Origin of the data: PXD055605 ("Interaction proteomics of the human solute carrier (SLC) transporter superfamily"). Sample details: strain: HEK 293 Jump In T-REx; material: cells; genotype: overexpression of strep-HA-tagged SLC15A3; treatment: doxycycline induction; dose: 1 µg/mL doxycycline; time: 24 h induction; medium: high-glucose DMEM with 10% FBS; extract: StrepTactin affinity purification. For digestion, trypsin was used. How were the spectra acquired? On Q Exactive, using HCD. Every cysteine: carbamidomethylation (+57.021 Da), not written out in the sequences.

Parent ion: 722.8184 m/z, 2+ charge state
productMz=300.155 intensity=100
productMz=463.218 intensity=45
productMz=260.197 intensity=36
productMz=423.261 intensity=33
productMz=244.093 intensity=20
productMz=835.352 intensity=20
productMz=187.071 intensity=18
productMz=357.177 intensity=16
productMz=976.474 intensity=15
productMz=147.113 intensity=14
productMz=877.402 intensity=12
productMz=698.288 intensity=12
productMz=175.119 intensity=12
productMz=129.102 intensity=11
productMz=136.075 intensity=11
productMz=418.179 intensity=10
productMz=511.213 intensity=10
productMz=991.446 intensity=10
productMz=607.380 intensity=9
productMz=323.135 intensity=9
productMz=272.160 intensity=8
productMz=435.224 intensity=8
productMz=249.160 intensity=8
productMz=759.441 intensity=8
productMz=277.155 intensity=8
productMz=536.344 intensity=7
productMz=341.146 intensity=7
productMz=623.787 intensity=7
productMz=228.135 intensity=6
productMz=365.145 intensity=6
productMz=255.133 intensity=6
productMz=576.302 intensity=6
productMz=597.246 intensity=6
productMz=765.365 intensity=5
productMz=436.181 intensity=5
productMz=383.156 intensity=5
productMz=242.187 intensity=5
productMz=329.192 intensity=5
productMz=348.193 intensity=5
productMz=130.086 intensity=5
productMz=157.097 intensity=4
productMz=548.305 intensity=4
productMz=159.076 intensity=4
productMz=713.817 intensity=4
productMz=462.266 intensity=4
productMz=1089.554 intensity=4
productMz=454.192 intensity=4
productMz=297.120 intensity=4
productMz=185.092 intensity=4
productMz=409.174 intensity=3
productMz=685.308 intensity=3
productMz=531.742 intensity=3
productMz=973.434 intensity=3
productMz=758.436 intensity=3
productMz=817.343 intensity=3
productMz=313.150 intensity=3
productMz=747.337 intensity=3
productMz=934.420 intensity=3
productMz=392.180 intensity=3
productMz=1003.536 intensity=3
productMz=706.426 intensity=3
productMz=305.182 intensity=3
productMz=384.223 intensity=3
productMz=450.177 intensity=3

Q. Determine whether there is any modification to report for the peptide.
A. Yes, namely cyclisation to pyroglutamate on the N-terminus.

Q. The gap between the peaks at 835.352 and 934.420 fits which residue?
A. Observed difference: 99.068. Matching residue: valine (V). Residue mass: 99.068.

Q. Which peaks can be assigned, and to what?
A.
175.12 → y1
313.15 → internal PSAG
365.15 → b4-H2O
383.16 → b4
409.17 → y6-H2O^2
418.18 → y6^2
436.18 → b5-H2O
450.18 → y3
454.19 → b5
511.21 → b6
531.74 → y9^2
597.25 → y4
623.79 → y11^2
698.29 → y5
713.82 → p-H2O^2
747.34 → b8
817.34 → y6-H2O
835.35 → y6
934.42 → y7
973.43 → y8-H2O
991.45 → y8

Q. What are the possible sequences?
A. (pyro)-QSPSAGVHTFCDR, 0.99
Likely co-fragmented peptide: LNEIVGNEDTVSR/2 at m/z 723.37, with b2 228.14, b3 357.18, y4 462.27, y8 877.40, y9 976.47, y10 1089.55